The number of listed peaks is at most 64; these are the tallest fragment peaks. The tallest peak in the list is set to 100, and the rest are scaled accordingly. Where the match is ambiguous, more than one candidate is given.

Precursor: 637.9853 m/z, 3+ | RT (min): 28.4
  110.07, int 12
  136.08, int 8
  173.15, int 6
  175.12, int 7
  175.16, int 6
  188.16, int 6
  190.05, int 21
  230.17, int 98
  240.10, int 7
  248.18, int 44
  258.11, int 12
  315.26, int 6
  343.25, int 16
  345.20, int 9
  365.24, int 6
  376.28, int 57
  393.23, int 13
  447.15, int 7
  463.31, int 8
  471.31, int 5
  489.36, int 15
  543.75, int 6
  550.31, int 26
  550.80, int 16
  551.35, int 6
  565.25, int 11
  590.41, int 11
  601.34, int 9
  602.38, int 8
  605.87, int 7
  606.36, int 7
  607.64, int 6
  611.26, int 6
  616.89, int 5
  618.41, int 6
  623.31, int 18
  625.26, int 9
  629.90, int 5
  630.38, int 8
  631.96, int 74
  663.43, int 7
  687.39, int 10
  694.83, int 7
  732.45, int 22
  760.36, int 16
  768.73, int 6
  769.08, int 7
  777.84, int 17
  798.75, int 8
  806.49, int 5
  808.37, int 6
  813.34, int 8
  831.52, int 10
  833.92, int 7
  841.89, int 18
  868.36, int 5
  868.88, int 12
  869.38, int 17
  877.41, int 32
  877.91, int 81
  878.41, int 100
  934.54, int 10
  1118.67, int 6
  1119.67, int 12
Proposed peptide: unknown

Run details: The analysed material came from Rattus norvegicus. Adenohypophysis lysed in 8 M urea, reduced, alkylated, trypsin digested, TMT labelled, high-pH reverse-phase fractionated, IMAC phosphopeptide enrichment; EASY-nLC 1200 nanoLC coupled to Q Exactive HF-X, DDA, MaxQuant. Conditions of this sample: material: adenohypophysis; multiplexed conditions: negative control and GnRH (gonadorelin) treated. The proteins were cleaved with trypsin. Dissociation method: HCD.